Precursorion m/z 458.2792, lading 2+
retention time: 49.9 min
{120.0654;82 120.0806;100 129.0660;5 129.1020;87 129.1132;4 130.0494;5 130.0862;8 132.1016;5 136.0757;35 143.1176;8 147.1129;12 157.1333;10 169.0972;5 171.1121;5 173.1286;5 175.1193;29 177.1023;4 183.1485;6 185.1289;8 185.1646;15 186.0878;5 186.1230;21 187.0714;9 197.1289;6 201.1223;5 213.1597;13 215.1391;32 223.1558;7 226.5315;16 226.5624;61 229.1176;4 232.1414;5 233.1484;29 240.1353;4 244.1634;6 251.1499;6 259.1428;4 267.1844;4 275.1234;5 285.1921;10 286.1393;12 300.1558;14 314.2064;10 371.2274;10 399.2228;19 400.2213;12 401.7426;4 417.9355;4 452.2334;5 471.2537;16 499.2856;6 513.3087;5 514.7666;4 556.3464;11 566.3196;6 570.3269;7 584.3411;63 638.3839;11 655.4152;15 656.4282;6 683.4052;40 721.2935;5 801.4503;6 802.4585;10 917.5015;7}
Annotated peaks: 120.0654 [y1] | 233.1484 [y2] | 186.1230 [b2] | 285.1921 [b3] | 400.2213 [b4] | 471.2537 [b5] | 584.3411 [b6] | 683.4052 [b7] | 215.1391 [y2-H2O] | 314.2064 [y3-H2O] | 169.0972 [b2-NH3] | 267.1844 [b3-H2O] | 566.3196 [b6-H2O] | 556.3464 [a6] | 655.4152 [a7] | 286.1393 [internal-VDA] | 300.1558 [internal-DAI] | 399.2228 [internal-VDAI]
Peptide: GKVDAIVLT
ID confidence: 99%
Lower-ranked matches: nothing close
Molecular formula: C41H74N10O13
Theoretical neutral mass: 914.5437 Da
Error: +0.2 ppm
Bond coverage: 7 of 8
Source protein: Probable butyrate kinase (buk, A0ABX5QPS0)
Protein positions: 293-301
Organism: Fervidobacterium changbaicum
Precursor neutral mass: 914.544 Da
Cleavage: one end was not made by the enzyme
Order not fixed by the main ion series: G1-K2

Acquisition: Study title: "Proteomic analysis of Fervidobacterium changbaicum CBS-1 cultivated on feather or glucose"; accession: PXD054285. The specimen is from Fervidobacterium changbaicum. Experimental condition: strain: CBS-1; genome: CP026721. Proteins were subjected to digestion with trypsin. Spectra were acquired on Orbitrap Exploris 480.